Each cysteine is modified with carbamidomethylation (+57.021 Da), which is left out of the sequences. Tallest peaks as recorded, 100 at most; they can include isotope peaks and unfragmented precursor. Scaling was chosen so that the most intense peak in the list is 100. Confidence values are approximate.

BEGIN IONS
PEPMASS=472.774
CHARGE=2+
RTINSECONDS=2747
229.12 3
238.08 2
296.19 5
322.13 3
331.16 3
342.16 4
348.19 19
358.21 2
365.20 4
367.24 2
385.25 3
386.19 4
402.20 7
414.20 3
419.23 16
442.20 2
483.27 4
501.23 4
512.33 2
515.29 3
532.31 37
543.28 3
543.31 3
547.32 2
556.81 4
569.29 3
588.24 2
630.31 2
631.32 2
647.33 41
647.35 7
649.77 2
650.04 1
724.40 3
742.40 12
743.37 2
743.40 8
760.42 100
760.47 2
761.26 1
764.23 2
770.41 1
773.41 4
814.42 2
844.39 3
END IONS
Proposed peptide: AILDLANSK (confidence 99%)
Elemental formula: C41H73N11O14; Explained intensity: 68%; Bond coverage: 5 of 8; Protein: ATP synthase subunit delta (atpH, A5FL33); Protein positions: 13-21; Stretches of unproven order: A1-I2, N7-K9
Fragment ions: y3 (348.19), y4 (419.23), y5 (532.31), y6 (647.33), y7 (760.42), y3-NH3 (331.16), y4-NH3 (402.20), y5-NH3 (515.29), y6-NH3 (630.31), LD internal (229.12), y6-NH3 M+1 (631.32)

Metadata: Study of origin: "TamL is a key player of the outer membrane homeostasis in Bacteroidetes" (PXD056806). Origin (species): Flavobacterium johnsoniae. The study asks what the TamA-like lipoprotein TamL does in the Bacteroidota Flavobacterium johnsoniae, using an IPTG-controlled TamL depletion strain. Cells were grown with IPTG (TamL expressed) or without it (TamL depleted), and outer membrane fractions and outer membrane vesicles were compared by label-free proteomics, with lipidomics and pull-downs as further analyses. Conditions of this sample: medium: CYE medium. The proteins were cleaved with trypsin. The data come from timsTOF Pro.